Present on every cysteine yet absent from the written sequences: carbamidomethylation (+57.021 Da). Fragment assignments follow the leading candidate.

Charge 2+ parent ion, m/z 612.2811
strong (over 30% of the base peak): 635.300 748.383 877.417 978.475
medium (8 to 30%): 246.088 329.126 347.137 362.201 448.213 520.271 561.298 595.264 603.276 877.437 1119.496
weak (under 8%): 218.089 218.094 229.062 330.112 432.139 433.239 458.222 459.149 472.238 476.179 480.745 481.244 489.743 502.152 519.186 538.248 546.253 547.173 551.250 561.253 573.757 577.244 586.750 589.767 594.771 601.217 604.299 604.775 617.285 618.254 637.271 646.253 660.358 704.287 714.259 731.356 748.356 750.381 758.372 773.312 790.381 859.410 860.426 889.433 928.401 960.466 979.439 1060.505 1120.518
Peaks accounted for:
mz,ion
362.20,y3+ +NTK
433.24,y4+ +A
520.27,y5+ +S
635.30,y6+ +D
748.38,y7+ +L
877.42,y8+ +E
978.48,y9+ +T
489.74,y9++
246.09,b2+ +NM
347.14,b3+ +T
476.18,b4+ +E
704.29,b6+ +LD
617.29,y6-H2O+
731.36,y7-NH3+
859.41,y8-H2O+
960.47,y9-H2O+
546.25,y10-H2O++
229.06,b2-NH3+
329.13,b3-H2O+
330.11,b3-NH3+
459.15,b4-NH3+
773.31,b7-H2O+
218.09,a2+
603.28,parent-H2O++
Putative peptide: NMTELDSANTK
How sure: 99%
Precursor mass error: -1.9 ppm | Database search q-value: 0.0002 | Precursor neutral mass: 1222.548 Da | Order taken from the database: N1-M2, N9-K11

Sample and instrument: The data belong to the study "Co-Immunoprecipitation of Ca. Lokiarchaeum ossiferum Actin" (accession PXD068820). The sample analysed here came from Candidatus Lokiarchaeum ossiferum. Proteins were cut into peptides with trypsin. Instrument for these spectra: timsTOF HT.